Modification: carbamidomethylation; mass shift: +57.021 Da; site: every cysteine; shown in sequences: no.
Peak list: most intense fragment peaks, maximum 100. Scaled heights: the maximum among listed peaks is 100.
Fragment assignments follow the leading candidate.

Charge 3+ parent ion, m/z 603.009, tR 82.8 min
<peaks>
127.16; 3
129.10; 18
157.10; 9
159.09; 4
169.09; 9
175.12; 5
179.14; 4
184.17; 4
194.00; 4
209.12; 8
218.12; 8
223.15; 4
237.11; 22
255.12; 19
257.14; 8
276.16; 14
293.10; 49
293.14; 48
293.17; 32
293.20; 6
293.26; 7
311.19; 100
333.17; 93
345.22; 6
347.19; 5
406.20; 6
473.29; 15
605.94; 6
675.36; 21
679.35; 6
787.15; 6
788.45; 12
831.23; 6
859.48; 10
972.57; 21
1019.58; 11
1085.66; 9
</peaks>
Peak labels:
129.10 → a2
157.10 → b2
159.09 → imm(W)
175.12 → y1
345.22 → y3
473.29 → y4
675.36 → y6
788.45 → y7
859.48 → y8
972.57 → y9
1019.58 → b9
1085.66 → y10
Putative peptide: GVEIWHIIAIAMQGLR
Match confidence: 99%
Mods: none; Formula: C83H135N23O20S; Backbone bonds with an ion: 9 of 15; Organism: Anaerostipes caccae

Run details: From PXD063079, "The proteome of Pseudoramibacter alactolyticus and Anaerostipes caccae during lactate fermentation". The study covers Anaerostipes caccae and Pseudoramibacter alactolyticus. Conditions of this sample: material: cells; time: mid-exponential phase. The digesting enzyme was trypsin. These are HCD spectra acquired on Q Exactive.